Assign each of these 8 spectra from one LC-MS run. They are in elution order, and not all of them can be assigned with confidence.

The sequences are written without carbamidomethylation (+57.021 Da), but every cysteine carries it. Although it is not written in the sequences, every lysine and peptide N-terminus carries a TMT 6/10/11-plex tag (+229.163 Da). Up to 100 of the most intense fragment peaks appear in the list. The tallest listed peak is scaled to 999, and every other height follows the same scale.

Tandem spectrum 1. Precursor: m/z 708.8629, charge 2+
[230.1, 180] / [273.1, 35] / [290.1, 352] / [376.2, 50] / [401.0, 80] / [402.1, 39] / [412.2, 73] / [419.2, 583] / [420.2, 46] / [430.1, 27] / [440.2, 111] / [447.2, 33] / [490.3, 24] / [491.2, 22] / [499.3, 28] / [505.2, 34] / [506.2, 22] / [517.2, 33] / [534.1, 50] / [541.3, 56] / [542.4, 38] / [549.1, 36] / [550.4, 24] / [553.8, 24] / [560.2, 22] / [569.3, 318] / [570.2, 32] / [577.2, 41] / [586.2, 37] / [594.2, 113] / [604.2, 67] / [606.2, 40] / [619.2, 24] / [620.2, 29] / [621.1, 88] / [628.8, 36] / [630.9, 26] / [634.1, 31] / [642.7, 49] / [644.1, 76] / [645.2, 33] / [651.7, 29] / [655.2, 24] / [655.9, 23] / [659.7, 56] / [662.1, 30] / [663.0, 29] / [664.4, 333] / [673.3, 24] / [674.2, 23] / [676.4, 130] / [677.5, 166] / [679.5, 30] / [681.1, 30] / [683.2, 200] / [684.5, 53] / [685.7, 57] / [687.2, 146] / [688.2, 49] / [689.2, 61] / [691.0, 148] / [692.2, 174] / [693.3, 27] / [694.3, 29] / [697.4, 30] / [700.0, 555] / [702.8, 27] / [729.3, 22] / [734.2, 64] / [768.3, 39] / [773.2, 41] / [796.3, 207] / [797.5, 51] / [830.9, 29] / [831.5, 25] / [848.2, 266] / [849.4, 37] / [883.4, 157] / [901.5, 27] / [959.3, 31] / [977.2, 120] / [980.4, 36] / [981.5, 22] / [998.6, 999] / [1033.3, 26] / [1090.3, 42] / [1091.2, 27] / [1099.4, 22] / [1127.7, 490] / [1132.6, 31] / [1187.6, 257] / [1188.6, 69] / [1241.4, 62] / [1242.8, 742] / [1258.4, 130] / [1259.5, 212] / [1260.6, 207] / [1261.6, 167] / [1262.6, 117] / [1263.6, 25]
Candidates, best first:
* PLENLSDEDR, 99%
Monoisotopic mass: 1415.7095 Da | Intensity explained: 56% | Backbone bonds with an ion: 8 of 9
Matched peaks: y_2-NH3 (273.1), y_2 (290.1), a_2 (412.2), y_3 (419.2), y_3+i (420.2), b_2 (440.2), y_4-NH3 (517.2), y_4 (534.1), a_3 (541.3), b_3 (569.3), b_3+i (570.2), y_5-NH3 (604.2), y_5 (621.1), a_4 (655.2), b_4 (683.2), precursor-H2O²⁺ (700.0), y_6 (734.2), b_5 (796.3), b_5+i (797.5), y_7 (848.2), y_7+i (849.4), b_6 (883.4), y_8-H2O (959.3), y_8 (977.2), b_7-H2O (980.4), b_7 (998.6), b_8 (1127.7), b_9 (1242.8)

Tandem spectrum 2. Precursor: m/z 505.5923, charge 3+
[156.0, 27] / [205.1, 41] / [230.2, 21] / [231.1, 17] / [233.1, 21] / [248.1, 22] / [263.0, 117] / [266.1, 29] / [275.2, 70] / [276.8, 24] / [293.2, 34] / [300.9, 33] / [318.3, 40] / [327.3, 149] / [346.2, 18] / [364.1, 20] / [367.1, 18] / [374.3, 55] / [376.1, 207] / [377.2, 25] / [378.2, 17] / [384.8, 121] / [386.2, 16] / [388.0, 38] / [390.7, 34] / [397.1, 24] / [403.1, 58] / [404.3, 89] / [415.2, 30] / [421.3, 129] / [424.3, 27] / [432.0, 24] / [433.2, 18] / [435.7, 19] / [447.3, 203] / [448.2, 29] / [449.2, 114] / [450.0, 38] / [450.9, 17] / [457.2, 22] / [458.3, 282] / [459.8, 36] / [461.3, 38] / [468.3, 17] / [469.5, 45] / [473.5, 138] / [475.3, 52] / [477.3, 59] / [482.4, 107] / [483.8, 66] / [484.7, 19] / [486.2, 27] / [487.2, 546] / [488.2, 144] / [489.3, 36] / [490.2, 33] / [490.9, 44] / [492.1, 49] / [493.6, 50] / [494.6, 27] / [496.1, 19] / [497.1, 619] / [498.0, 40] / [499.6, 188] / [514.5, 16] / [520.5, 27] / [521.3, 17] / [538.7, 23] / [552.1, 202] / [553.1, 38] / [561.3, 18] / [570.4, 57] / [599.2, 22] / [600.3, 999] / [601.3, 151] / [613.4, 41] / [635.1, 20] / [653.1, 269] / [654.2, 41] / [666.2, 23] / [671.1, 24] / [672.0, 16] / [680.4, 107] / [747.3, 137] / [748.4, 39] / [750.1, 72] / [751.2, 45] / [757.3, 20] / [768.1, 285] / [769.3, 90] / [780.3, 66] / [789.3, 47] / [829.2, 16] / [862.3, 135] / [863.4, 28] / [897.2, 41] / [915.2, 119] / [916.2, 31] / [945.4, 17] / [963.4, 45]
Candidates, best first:
* ASVLFDTMQHH, 99%
Monoisotopic mass: 1513.7550 Da | Intensity explained: 54% | Backbone bonds with an ion: 6 of 10 | Specificity: one end was not made by the enzyme
Matched peaks: y_1 (156.0), y_5²⁺ (327.3), y_6²⁺ (384.8), y_7-H2O²⁺ (449.2), y_7²⁺ (458.3), b_7²⁺ (482.4), b_3 (487.2), b_3+i (488.2), precursor-H2O³⁺ (499.6), y_4 (552.1), y_4+i (553.1), b_4 (600.3), b_4+i (601.3), y_5 (653.1), y_5+i (654.2), b_10²⁺ (680.4), b_5 (747.3), b_5+i (748.4), y_6 (768.1), y_6+i (769.3), b_6 (862.3), b_6+i (863.4), y_7 (915.2), y_7+i (916.2), b_7 (963.4)

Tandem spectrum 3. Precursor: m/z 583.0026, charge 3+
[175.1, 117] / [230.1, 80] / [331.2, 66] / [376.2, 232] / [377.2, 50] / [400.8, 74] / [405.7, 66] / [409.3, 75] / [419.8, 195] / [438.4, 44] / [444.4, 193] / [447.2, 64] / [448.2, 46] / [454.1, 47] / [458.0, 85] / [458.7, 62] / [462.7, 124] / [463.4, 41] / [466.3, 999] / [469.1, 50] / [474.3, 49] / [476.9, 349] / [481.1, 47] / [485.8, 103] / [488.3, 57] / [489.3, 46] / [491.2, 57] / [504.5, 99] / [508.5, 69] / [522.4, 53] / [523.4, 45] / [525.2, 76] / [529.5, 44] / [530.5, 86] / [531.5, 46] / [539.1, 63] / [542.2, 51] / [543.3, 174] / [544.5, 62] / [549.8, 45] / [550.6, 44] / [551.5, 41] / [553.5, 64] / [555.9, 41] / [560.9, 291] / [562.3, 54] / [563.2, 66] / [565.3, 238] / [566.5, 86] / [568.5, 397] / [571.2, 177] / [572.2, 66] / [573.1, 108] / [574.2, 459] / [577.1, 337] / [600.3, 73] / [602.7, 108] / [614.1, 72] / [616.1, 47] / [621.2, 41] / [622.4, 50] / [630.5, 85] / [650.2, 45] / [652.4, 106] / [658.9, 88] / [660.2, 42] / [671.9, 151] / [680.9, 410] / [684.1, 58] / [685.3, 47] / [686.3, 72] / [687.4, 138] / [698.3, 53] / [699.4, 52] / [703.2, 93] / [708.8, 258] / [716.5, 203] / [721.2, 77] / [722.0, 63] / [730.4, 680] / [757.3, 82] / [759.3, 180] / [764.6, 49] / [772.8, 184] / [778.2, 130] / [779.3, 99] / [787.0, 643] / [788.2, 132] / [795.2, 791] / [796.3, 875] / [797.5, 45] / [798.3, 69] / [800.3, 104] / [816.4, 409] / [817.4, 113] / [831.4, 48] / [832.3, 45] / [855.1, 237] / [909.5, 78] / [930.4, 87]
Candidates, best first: no confident match

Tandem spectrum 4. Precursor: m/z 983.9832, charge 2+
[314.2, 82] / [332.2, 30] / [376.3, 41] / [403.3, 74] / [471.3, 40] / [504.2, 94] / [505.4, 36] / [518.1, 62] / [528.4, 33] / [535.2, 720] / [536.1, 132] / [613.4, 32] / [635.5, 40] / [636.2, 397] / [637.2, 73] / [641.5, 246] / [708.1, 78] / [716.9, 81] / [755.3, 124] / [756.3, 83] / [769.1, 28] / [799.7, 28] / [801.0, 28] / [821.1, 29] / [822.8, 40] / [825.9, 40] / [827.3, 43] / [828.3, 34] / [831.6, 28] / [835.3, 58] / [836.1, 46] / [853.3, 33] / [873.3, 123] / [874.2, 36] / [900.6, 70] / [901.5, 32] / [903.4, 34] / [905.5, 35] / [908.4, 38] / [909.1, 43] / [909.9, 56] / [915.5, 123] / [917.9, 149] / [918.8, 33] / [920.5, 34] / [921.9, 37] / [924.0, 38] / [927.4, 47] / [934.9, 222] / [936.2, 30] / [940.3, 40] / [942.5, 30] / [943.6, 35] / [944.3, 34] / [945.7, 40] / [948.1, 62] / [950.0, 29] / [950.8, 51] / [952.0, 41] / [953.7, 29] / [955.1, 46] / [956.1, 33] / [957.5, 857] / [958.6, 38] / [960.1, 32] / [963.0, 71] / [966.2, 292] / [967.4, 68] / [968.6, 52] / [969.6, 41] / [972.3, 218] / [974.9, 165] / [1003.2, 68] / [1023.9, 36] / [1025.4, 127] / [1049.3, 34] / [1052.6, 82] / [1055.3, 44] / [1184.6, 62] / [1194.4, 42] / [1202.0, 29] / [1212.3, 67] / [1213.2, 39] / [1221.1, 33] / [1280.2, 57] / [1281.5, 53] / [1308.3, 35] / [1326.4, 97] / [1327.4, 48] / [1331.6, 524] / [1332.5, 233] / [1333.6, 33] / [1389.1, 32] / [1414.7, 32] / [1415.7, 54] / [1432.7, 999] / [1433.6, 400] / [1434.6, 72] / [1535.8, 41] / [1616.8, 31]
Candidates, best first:
* LQGINCGPDFTPSFAN, 99%
Monoisotopic mass: 1965.9458 Da | Intensity explained: 51% | Backbone bonds with an ion: 10 of 15 | Specificity: one end was not made by the enzyme
Matched peaks: b_2 (471.3), y_5-NH3 (518.1), b_3 (528.4), y_5 (535.2), y_5+i (536.1), a_4 (613.4), y_6 (636.2), y_6+i (637.2), b_4 (641.5), b_5 (755.3), b_6 (915.5), b_7 (972.3), precursor-H2O²⁺ (974.9), y_10 or b_8-NH3 (1052.6), b_9 (1184.6), y_11-H2O (1194.4), y_12 (1326.4), y_12+i (1327.4), b_10 (1331.6), b_10+i (1332.5), b_11-H2O (1414.7), b_11-NH3 (1415.7), b_11 (1432.7), b_11+i (1433.6), b_13 (1616.8)

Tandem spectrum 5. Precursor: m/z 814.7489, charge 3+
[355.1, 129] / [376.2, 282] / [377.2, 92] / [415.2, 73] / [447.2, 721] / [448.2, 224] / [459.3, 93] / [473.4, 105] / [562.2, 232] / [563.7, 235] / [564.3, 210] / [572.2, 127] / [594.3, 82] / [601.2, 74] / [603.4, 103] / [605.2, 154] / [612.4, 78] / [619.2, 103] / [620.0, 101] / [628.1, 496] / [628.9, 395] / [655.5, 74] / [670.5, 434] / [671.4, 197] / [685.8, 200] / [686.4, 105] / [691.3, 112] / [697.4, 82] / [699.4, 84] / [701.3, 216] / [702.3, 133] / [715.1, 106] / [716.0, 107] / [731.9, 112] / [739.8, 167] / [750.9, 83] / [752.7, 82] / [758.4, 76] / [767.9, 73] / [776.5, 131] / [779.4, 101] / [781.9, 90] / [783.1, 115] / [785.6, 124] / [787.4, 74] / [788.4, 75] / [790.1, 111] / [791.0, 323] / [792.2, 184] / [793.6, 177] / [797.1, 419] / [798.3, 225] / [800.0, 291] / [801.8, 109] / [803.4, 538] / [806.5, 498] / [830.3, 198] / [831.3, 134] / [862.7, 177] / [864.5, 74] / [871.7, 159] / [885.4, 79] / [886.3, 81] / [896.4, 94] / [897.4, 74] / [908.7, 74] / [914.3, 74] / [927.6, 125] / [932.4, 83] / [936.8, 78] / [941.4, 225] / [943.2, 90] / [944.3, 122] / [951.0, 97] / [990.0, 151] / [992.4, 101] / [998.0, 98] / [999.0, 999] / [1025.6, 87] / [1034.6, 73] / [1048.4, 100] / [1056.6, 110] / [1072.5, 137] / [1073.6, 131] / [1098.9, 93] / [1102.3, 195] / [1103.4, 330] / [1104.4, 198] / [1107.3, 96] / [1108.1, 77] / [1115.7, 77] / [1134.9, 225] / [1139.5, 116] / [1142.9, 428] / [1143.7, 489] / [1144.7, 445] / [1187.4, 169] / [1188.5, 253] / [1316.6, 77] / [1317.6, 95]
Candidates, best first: unidentified

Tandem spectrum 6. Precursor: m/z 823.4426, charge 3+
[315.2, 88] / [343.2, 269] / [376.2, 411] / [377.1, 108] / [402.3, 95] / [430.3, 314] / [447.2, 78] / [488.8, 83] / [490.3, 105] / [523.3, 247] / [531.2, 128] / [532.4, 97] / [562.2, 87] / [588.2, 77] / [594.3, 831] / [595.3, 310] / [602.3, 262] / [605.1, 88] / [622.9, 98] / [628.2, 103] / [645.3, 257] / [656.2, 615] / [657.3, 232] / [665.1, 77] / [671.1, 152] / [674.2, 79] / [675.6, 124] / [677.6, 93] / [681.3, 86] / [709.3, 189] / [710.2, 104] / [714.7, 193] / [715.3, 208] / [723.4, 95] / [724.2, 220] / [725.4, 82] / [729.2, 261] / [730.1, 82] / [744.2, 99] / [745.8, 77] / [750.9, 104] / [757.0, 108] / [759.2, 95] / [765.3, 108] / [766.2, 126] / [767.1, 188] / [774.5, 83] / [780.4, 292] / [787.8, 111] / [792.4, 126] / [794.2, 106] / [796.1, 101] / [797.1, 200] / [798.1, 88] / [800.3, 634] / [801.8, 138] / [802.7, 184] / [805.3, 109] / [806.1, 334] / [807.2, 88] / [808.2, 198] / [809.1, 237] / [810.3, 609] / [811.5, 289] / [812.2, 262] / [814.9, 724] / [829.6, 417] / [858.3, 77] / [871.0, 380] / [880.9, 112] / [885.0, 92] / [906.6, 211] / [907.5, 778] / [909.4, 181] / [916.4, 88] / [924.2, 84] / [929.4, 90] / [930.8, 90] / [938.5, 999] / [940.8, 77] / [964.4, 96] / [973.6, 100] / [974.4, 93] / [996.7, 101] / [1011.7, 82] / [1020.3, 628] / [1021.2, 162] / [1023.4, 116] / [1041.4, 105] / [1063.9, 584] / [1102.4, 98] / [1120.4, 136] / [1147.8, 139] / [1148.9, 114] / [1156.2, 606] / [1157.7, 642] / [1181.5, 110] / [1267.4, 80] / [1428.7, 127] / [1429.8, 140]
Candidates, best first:
* LSPEPWTPETGLVTDAFK + a sodium ion in place of a proton (+21.982 Da) (site open), 90%
Matched peaks: a_1 (315.2), b_1 (343.2), y_1 (376.2), y_1+i (377.1), b_2 (430.3), y_2 (523.3), y_3 (594.3), y_3+i (595.3), b_4 (656.2), b_4+i (657.3), y_4 (709.3), y_4+i (710.2), y_12²⁺ (765.3), b_12²⁺ (780.4), y_5-H2O (792.4), y_5 (810.3), y_5+i (811.5), y_13²⁺ (858.3), b_14²⁺ (880.9), y_6 (909.4), b_16²⁺ (973.6), y_16²⁺ (1020.3), y_17²⁺ (1063.9), y_11 (1428.7), y_11+i (1429.8)

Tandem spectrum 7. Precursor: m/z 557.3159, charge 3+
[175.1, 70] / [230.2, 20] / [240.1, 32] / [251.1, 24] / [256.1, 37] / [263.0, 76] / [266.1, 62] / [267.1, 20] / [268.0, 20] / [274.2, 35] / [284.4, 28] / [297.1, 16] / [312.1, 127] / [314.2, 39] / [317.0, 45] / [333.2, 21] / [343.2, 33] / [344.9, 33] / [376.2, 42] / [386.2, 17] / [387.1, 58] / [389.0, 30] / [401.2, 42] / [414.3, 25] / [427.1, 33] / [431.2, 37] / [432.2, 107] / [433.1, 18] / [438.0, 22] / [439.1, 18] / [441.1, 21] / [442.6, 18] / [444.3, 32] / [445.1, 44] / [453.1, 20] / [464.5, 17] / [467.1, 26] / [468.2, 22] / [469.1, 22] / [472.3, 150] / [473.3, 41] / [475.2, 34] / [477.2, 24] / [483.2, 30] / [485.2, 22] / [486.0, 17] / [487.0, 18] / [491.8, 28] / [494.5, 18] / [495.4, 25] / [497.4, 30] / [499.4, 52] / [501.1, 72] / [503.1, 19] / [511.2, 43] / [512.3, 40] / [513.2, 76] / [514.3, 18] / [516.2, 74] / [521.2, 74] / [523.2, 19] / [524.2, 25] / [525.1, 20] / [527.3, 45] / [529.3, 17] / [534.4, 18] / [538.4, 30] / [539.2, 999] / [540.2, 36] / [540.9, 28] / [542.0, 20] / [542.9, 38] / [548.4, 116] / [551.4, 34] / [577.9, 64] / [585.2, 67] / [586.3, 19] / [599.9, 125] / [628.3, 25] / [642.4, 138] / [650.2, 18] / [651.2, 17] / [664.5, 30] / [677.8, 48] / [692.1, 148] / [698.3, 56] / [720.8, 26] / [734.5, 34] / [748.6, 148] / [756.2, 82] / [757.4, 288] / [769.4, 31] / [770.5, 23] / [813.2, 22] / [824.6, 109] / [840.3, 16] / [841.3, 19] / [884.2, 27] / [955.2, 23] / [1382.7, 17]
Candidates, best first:
* LELLAAYEEVIR with a sodium ion in place of a proton (+21.982 Da); the site is not settled, 40%
Matched peaks: y_1 (175.1), b_1 (343.2), y_3 (387.1), a_2 (444.3), b_2 (472.3), b_2+i (473.3), y_4 (516.2), b_3 (585.2), b_3+i (586.3), y_10²⁺ (599.9), b_9²⁺ (642.4), b_10²⁺ (692.1), b_4 (698.3), b_11²⁺ (748.6), b_5 (769.4), b_10 (1382.7)

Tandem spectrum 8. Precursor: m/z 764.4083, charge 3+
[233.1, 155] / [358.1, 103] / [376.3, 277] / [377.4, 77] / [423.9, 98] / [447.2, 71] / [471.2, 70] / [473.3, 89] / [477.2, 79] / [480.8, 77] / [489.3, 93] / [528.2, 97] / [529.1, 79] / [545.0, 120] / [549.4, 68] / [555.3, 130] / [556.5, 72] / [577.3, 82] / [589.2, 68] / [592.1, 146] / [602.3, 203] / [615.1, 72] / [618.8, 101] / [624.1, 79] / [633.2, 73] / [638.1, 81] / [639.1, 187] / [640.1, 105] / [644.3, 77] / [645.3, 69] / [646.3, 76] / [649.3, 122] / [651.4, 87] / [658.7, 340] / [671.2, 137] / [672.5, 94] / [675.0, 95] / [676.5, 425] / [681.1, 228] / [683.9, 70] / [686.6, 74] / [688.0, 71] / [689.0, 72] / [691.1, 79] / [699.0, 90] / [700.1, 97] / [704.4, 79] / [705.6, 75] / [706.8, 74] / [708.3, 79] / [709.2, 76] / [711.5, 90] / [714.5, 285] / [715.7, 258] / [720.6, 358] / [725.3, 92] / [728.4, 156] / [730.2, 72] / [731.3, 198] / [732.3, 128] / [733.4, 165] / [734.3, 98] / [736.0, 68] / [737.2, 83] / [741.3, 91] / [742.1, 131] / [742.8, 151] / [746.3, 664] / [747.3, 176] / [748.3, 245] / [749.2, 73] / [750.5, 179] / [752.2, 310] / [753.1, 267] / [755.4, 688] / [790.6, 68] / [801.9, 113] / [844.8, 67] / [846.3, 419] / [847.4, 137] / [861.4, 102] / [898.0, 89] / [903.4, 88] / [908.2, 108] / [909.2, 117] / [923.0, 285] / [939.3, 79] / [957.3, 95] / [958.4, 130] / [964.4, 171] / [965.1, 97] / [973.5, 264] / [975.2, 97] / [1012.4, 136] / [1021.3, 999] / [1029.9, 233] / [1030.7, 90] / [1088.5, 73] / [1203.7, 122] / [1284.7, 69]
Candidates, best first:
* FSLVGIGGQDLNDGNQTLTL, 98%
Monoisotopic mass: 2290.2008 Da | Intensity explained: 38% | Backbone bonds with an ion: 13 of 19 | Specificity: one end was not made by the enzyme
Matched peaks: y_2 (233.1), y_4 (447.2), a_3 (549.4), b_3 (577.3), b_10²⁺ (602.3), b_11²⁺ (658.7), y_6-H2O (671.2), b_4 (676.5), y_7-H2O (728.4), b_5 (733.4), b_5+i (734.3), y_7 (746.3), y_7+i (747.3), b_14²⁺ (801.9), b_6 (846.3), b_6+i (847.4), y_8 (861.4), b_7 (903.4), b_16²⁺ (923.0), y_9-NH3 (958.4), b_17²⁺ (973.5), b_18-H2O²⁺ (1021.3), b_18²⁺ (1029.9), b_10 or y_11 (1203.7)

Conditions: The sample originates from Homo sapiens. Proteins were proteolysed with trypsin. How were the ions fragmented? By CID. MS2 resolution: low (0.5 m/z tolerance).